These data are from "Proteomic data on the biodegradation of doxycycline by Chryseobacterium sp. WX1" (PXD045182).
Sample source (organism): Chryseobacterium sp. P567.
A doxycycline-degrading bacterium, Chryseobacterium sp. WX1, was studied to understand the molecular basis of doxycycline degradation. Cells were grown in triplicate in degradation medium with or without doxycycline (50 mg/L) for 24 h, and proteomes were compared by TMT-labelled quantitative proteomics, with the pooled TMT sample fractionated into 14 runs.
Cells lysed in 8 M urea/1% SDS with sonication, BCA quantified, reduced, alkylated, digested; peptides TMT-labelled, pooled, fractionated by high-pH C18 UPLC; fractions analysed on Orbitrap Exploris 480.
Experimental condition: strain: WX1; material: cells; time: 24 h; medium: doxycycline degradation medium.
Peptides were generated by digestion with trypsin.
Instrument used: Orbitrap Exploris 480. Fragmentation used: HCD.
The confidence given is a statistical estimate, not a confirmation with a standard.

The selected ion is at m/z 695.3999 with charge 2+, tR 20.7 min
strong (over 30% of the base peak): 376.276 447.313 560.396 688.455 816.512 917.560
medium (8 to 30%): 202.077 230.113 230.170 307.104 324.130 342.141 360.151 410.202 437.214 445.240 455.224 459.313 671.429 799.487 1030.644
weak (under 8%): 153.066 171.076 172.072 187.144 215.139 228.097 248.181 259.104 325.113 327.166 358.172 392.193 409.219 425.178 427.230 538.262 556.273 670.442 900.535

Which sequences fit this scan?
1. GGGSTITQQLAK(tmt) (99%)

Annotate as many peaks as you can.
y6 917.56 | y2 447.31 | y3 560.40 | y4 688.46 | y1 376.28 | y5 816.51 | intact tag 230.17 | b5-H2O 342.14 | y4-NH3 671.43 | y5-NH3 799.49 | y7 1030.64 | b6-H2O 455.22 | int TQ 230.11 | b5 360.15 | int TI-CO 187.14 | y6-NH3 900.54 | int TQQ 358.17 | b7-H2O 556.27 | y4-H2O 670.44 | int TI 215.14 | b3 172.07 | b4 259.10

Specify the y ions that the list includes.
y1, y2, y3, y4, y5, y6 and y7.

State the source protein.
Peptidoglycan glycosyltransferase (AOB46_08595, A0A0N1KS79, Chryseobacterium indologenes), residues 139 to 150; the same sequence is also encoded elsewhere (other genes: 5).

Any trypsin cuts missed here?
There are none.

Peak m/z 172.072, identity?
The peak at m/z 172.072 is b3: the first 3 residues (GGG), charge 1+.